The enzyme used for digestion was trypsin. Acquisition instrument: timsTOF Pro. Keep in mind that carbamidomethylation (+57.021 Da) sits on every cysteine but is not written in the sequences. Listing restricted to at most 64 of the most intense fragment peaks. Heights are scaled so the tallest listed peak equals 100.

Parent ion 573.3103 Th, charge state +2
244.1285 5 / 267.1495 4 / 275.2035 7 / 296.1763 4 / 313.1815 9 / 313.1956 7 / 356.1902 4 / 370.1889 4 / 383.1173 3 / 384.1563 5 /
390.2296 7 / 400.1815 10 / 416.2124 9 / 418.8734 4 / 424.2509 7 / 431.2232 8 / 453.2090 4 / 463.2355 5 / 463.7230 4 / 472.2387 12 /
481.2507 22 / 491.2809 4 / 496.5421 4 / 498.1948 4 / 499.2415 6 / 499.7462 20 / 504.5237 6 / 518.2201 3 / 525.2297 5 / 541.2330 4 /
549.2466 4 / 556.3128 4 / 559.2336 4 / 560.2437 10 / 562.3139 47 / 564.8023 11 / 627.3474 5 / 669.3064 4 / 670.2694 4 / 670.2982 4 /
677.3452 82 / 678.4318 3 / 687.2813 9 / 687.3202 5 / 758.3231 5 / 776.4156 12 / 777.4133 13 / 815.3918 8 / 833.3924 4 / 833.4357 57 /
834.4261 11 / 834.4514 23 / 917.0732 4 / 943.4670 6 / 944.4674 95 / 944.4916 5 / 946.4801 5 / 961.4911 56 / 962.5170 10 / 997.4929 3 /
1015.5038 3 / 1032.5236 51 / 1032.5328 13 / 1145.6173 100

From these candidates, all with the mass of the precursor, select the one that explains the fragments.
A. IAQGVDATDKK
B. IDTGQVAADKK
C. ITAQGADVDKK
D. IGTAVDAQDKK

IAQGVDATDKK, labeled A.

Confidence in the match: almost certain, 99%
Assigned peaks: 275.20 -> y2 | 390.23 -> y3 | 491.28 -> y4 | 562.31 -> y5 | 677.35 -> y6 | 776.42 -> y7 | 833.44 -> y8 | 961.49 -> y9 | 481.25 -> y9++ | 1032.53 -> y10 | 313.18 -> b3 | 943.47 -> y9-H2O | 944.47 -> y9-NH3 | 472.24 -> y9-H2O++ | 1015.50 -> y10-NH3 | 564.80 -> parent-NH3++ | 1145.62 -> parent | 244.13 -> int(DK) | 356.19 -> int(AQGV) | 400.18 -> int(QGVD) | 416.21 -> int(ATDK)